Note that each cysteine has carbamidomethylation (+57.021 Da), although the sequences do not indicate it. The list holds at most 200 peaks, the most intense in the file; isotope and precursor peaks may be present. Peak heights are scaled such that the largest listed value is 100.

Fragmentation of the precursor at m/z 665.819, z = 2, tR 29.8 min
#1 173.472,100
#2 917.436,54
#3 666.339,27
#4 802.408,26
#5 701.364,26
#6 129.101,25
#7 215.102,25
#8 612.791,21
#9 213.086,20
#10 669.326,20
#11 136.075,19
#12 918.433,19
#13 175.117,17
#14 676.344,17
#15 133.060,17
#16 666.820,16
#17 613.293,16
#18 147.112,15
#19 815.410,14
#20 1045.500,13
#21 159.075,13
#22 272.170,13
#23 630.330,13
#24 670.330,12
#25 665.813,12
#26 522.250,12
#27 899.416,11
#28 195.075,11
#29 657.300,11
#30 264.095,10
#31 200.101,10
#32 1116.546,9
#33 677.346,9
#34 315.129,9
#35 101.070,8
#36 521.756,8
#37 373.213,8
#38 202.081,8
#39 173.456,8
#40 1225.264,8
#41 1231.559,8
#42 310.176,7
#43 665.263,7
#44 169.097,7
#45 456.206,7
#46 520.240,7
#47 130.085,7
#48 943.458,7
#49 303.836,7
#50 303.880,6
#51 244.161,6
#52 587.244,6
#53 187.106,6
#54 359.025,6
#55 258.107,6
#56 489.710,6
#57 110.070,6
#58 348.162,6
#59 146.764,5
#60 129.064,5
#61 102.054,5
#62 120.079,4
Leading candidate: VDAQDTANNNLR 99%
PTMs: none
Elemental formula: C52H87N19O22
Theoretical neutral mass: 1329.6273 Da
Share of listed intensity explained: 32%
Backbone bonds with an ion: 8 of 11
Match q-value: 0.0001
Labelled peaks: 101.070 immonium Q | 175.117 y1 | 187.106 a2 | 215.102 b2 | 315.129 internal DAQ | 630.330 y5 | 657.300 p-NH3²⁺ | 665.813 p²⁺ | 701.364 y6 | 802.408 y7 | 899.416 y8-H2O | 917.436 y8 | 918.433 y8 13C | 1045.500 y9 | 1116.546 y10 | 1231.559 y11

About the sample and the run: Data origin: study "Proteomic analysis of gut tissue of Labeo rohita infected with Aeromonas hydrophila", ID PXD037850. This one is from Labeo rohita. Sample details: material: intestine tissue; treatment: vehicle (PBS injection); time: 48 hours post infection. Proteolysis: trypsin. Fragment spectra were generated by HCD and measured on Orbitrap Fusion.